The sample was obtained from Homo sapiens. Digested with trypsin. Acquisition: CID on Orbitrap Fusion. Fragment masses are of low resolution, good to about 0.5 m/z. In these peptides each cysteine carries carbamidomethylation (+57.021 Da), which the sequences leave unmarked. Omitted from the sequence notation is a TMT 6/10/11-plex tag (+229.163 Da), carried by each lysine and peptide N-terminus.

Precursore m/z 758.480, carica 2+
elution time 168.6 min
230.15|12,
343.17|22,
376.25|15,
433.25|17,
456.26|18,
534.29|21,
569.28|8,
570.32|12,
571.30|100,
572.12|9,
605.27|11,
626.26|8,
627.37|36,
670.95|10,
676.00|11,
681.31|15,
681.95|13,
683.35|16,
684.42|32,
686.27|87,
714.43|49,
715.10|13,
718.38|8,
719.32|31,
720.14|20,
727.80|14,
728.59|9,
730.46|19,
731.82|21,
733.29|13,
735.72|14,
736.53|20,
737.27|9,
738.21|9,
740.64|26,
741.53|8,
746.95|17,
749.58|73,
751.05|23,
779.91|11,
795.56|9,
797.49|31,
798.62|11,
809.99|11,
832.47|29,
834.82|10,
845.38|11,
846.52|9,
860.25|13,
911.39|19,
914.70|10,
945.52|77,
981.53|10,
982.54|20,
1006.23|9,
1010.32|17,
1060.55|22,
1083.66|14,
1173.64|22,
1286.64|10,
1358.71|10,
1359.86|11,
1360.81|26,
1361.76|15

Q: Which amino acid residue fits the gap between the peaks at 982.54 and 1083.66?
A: The gap comes to 101.12. The residue that fits is threonine (T), residue mass 101.05.

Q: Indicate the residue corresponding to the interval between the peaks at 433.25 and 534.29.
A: That is a gap of 101.04, so it matches threonine (T) (residue mass 101.05).

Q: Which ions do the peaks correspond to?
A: 376.25 [y1] | 433.25 [y2] | 534.29 [y3] | 1060.55 [y8] | 1173.64 [y9] | 343.17 [b1] | 456.26 [b2] | 683.35 [b4] | 982.54 [b7] | 1083.66 [b8] | 749.58 [p-H2O^2]

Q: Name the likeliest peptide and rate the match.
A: ILVQLGETGK
Estimated probability: 0.99
Other possibilities: -